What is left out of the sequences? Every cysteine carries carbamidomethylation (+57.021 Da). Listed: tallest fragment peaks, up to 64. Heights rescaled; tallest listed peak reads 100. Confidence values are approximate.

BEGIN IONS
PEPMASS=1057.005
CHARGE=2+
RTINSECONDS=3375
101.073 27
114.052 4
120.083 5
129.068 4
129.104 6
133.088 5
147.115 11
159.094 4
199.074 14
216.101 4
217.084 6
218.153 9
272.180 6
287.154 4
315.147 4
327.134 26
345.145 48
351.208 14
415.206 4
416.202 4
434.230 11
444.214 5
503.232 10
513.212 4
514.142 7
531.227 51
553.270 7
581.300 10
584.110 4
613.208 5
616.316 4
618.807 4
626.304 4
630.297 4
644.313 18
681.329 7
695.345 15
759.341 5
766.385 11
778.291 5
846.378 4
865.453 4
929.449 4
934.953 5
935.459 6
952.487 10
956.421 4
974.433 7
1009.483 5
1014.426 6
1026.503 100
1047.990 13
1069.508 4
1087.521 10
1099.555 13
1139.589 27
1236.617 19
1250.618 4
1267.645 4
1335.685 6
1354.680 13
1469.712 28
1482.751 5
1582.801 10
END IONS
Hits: {"DTQWIDSQLPYANFSEAK": "90%"}
Modified residues: none | Calculated monoisotopic mass: 2111.9800 Da | Explained intensity: 77% | Bonds covered: 15 of 17 | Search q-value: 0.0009 | Observed mass: 2111.995 Da
Peak annotations: 1026.503 y9; 531.227 b4; 345.145 b3; 1469.712 y13; 1139.589 y10; 101.073 imm(Q); 327.134 b3-H2O; 644.313 b5; 695.345 y6; 199.074 b2-H2O; 1354.680 y12; 434.230 y4; 766.385 y7; 147.115 y1; 503.232 a4; 1582.801 y14; 581.300 y5; 1087.521 b9; 218.153 y2; 974.433 b8; 129.104 y1-H2O; 217.084 b2; 1009.483 y9-NH3; 759.341 b6; 444.214 int(IDSQ); 120.083 imm(F); 846.378 b7; 415.206 int(WID); 1250.618 y11-NH3; 159.094 imm(W); 216.101 int(SQ); 315.147 int(QW); 956.421 b8-H2O; 1267.645 y11; 513.212 b4-H2O; 1069.508 b9-H2O; 626.304 b5-H2O; 929.449 y8; 416.202 int(TQW); 616.316 a5; 287.154 int(QW-CO)
Probable co-eluting peptide: EDGDDVFVHFSAIQSDGFK [z=2] - 351.208 y3; 553.270 y5; 681.329 y6; 865.453 y8; 952.487 y9; 1014.426 b9; 1099.555 y10; 1236.617 y11; 1335.685 y12; 1482.751 y13

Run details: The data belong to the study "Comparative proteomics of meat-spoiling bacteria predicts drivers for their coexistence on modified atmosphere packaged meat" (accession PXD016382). Sample details: material: bacterial cells; medium: meat simulation medium; time: exponential growth phase. The digest was prepared with trypsin. These are HCD spectra acquired on Q Exactive HF-X.